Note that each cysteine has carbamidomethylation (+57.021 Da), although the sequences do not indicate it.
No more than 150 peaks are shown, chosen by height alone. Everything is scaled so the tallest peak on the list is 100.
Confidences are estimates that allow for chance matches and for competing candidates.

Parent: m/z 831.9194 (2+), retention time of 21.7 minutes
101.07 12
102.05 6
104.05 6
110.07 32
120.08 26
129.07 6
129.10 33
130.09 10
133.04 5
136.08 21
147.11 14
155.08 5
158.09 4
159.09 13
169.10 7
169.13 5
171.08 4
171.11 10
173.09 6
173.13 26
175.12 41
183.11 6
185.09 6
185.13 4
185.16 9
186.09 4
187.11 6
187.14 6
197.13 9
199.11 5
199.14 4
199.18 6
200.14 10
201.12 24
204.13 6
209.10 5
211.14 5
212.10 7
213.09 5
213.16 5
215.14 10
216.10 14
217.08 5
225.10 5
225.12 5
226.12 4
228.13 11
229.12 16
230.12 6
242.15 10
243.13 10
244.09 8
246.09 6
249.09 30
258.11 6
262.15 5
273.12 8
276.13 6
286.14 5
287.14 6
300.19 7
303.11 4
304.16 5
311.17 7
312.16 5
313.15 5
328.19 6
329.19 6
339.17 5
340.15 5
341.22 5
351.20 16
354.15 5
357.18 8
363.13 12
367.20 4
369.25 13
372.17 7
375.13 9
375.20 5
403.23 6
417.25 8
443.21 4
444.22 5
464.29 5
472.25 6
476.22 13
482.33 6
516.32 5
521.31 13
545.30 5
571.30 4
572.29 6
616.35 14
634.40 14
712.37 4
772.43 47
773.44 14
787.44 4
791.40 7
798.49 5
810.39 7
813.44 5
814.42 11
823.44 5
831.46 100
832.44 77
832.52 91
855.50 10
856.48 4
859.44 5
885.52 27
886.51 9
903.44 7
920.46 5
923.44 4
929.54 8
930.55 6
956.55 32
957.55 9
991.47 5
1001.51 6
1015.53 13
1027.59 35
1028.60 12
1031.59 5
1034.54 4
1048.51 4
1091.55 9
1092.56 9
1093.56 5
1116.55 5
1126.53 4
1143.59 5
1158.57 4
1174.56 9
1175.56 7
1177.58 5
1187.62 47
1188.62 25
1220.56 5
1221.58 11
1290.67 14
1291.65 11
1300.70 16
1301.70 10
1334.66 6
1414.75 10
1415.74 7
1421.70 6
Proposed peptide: M(ox)TNLCAAIGVAQLER
ID confidence: firm, 99%
Modifications: oxidation on M1 | Chemical formula: C68H119N21O23S2 | Calculated mass: 1661.8229 Da | Error: +0.8 ppm | Backbone bonds with an ion: 12 of 14 | Neutral mass: 1661.824 Da | Residues the ladder does not order: M1-T2, G9-V10
Ion assignments: y1 175.12; y2 304.16; y3 417.25; y4 545.30; y5 616.35; y7 772.43; y8 885.52; y9 956.55; y10 1027.59; y11 1187.62; y12 1300.70; y13 1414.75; b2 249.09; b3 363.13; b4 476.22; y1-NH3 158.09; b2-CH4SO 185.09; internal GVA 228.13; internal AIG 242.15; internal CAA 303.11; internal AIGV 341.22; Imm-Q 101.07; Imm-E 102.05; Imm-M 104.05; Imm-C(cam) 133.04; y9 iso1 957.55; y10 iso1 1028.60; y11 iso1 1188.62; y12 iso1 1301.70

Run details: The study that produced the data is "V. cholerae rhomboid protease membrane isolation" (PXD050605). The sample is from Vibrio cholerae O1 biovar El Tor str. N16961. Cells lysed by French Press, membranes pelleted by ultracentrifugation, SDS-PAGE gel cut into 10 bands, in-gel trypsin digestion, nanoLC-MS/MS on Orbitrap Fusion Lumos, data-dependent acquisition. Sample conditions: strain: N16961; material: membrane fraction; fraction: gel band 10. Digestion protease: trypsin. Spectra from Orbitrap Fusion Lumos.